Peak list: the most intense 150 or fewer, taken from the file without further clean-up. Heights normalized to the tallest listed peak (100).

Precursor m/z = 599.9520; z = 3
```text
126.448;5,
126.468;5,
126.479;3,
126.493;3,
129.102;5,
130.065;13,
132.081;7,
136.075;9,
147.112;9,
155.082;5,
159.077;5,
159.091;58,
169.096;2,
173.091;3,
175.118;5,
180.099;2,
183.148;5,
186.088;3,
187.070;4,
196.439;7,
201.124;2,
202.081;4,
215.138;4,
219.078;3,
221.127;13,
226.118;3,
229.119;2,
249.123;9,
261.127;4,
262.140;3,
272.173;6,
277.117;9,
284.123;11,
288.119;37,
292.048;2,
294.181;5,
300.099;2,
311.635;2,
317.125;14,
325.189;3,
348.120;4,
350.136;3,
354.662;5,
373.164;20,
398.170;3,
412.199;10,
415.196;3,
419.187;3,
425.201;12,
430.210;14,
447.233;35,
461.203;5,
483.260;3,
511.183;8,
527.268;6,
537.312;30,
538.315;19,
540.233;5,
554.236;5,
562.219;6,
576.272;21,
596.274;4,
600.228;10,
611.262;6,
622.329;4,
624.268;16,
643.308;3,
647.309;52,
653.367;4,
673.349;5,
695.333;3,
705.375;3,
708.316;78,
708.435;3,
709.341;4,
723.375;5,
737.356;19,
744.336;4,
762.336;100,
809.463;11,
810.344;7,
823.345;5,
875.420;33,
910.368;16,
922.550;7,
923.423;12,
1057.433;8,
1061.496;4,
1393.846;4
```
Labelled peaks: y1-18 (129.102); Imm-Y (136.075); y1 (147.112); b2 (186.088); y2 (262.140); int(DPA) (284.123); b3-17 (300.099); b3 (317.125); int(FSD) (350.136); y6^2 (354.662); b4-18 (412.199); y3 (425.201); b4 (430.210); b5 (527.268); y4 (540.233); y5 (611.262); b6-18 (622.329); y6 (708.316); b7-18 (723.375); y7 (823.345); y8 (910.368); y9 (1057.433)
Leading candidate: QGMLPLTFSDPADYDK 99%
Molecular formula: C80H120N18O27S; Bond coverage: 13 of 15; From protein: Aconitate hydratase, mitochondrial (SMACR_03518, A0A8S9A201); Location: 669-684; Organism: Sordaria macrospora; Precursor neutral mass: 1796.834 Da

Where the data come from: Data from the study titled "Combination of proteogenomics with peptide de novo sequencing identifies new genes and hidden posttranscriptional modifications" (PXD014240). The sample was taken from Sordaria macrospora. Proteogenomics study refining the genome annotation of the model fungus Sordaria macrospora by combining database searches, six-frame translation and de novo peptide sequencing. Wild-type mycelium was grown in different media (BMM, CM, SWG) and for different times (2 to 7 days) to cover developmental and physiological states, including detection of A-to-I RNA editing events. The proteins underwent trypsin digestion.